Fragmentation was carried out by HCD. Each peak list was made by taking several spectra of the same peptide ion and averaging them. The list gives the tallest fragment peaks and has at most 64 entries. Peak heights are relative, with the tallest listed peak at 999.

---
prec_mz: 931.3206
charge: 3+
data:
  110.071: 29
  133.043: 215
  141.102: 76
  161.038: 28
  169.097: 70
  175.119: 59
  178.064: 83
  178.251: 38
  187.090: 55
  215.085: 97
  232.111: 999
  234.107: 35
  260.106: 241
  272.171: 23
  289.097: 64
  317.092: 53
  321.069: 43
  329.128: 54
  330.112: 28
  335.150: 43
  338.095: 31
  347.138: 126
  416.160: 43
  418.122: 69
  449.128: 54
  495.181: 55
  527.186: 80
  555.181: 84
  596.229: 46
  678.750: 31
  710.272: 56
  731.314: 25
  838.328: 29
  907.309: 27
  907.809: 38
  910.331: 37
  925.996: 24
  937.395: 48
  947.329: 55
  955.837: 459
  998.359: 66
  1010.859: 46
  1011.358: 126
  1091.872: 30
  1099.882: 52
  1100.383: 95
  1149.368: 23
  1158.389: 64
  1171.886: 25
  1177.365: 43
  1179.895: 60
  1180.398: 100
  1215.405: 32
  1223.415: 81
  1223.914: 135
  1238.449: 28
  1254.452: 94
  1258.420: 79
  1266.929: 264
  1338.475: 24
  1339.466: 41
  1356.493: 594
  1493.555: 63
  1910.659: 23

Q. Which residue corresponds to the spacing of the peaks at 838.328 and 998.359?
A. The interval measures 160.031 and matches cysteine (C) with carbamidomethylation, residue mass 160.031.

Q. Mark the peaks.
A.
110.071	immonium H
133.043	a1
175.119	y1
232.111	a2
260.106	b2
289.097	internal C[Carbamidomethyl]Q
321.069	internal C[Carbamidomethyl]C[Carbamidomethyl]
329.128	b3-H2O
335.150	y2
347.138	b3
416.160	b4-H2O
418.122	internal PC[Carbamidomethyl]C[Carbamidomethyl]
449.128	internal C[Carbamidomethyl]C[Carbamidomethyl]Q
495.181	y3
555.181	internal PC[Carbamidomethyl]C[Carbamidomethyl]H
596.229	y4
678.750	y10^2
710.272	y5
838.328	y6
907.309	y13^2
907.809	y13^2 M+1
947.329	y14-NH3^2
955.837	y14^2
998.359	y7
1010.859	y15-H2O^2
1011.358	y15-NH3^2
1099.882	y16^2
1100.383	y16^2 M+1
1158.389	y8
1179.895	y17^2
1180.398	y17^2 M+1
1223.415	y18^2
1223.914	y18^2 M+1
1258.420	y19-NH3^2
1266.929	y19^2
1338.475	y10-H2O
1339.466	y10-NH3
1356.493	y10
1493.555	y11
1910.659	y14

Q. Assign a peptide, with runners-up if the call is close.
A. C[Carbamidomethyl]VSSC[Carbamidomethyl]C[Carbamidomethyl]QPC[Carbamidomethyl]C[Carbamidomethyl]HPTC[Carbamidomethyl]C[Carbamidomethyl]QNTC[Carbamidomethyl]C[Carbamidomethyl]R, 99%

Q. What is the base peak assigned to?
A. Peak at m/z 232.111, assigned a2: the first 2 residues (CV), charge 1+, minus CO.

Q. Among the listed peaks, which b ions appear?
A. b2 and b3.